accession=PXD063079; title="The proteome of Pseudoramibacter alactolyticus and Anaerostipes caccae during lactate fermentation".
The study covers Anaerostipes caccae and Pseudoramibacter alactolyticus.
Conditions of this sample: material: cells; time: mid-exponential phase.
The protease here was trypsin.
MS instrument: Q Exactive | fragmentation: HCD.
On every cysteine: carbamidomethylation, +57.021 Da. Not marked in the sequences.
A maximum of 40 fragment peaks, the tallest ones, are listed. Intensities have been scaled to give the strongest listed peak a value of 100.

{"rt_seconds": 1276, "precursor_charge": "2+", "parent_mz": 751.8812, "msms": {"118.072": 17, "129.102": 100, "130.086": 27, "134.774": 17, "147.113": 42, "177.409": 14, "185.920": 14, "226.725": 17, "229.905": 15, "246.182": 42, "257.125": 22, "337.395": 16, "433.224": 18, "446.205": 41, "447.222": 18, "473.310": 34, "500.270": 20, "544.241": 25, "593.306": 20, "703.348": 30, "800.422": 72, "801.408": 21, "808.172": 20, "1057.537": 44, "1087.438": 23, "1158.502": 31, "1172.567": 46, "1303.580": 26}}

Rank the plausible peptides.
KAMN[+0.9840]GSLPDDGAVVK [99%]

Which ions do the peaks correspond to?
  129.102 y1-18
  130.086 y1-17
  147.113 y1
  246.182 y2
  446.205 b4
  473.310 y5
  544.241 b11^2
  703.348 b7
  800.422 y8
  1057.537 y11
  1158.502 b12
  1172.567 y12

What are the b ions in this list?
b4, b7, b11 and b12.

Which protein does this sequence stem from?
Phosphoglucomutase (ANACAC_02851, B0MH89, Anaerostipes caccae), residues 342 to 356.